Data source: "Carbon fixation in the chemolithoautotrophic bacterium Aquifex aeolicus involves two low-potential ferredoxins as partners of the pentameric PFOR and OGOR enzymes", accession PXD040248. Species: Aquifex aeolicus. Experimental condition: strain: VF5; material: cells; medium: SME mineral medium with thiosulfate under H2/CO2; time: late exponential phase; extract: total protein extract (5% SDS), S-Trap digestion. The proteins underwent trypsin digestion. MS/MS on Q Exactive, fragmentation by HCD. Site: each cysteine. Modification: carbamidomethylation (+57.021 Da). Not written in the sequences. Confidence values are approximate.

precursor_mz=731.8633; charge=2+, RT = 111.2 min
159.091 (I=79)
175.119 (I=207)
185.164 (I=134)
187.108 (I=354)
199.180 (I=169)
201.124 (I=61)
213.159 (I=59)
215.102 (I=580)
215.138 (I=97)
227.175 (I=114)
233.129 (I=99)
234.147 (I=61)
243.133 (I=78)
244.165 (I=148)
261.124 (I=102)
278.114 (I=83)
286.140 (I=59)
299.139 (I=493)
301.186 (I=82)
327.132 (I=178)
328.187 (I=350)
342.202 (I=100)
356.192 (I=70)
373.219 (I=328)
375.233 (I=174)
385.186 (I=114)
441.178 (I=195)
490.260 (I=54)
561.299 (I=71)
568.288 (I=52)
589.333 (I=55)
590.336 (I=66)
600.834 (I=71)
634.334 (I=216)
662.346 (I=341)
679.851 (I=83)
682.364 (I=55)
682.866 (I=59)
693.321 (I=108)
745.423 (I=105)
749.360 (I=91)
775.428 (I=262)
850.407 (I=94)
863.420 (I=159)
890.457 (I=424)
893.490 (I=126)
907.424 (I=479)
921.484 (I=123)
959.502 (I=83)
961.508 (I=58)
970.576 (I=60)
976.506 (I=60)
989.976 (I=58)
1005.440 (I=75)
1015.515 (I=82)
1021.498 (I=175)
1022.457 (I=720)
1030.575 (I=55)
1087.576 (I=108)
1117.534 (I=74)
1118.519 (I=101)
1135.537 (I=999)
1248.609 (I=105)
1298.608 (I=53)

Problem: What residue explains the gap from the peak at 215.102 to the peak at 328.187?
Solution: The difference is 113.085, which corresponds to leucine or isoleucine (L/I), residue mass 113.084.

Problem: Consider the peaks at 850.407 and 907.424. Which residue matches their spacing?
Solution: The step is 57.017; glycine (G) has residue mass 57.021 and matches it.

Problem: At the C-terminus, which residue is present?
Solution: Residue: arginine (R).

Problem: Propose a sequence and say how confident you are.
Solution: DVILDGTDNFPTR (confidence 99%)

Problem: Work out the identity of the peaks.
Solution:
- 175.119: y1
- 185.164: int VI-CO
- 187.108: a2
- 199.180: int IL-CO
- 213.159: int VI
- 215.102: b2
- 227.175: int IL
- 286.140: int LDG
- 328.187: b3
- 342.202: int ILD
- 356.192: y3-NH3
- 373.219: y3
- 634.334: y5
- 749.360: y6
- 850.407: y7
- 907.424: y8
- 1005.440: y9-NH3
- 1022.457: y9
- 1117.534: y10-H2O
- 1118.519: y10-NH3
- 1135.537: y10
- 1248.609: y11

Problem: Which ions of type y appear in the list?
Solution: y1, y3, y5, y6, y7, y8, y9, y10 and y11.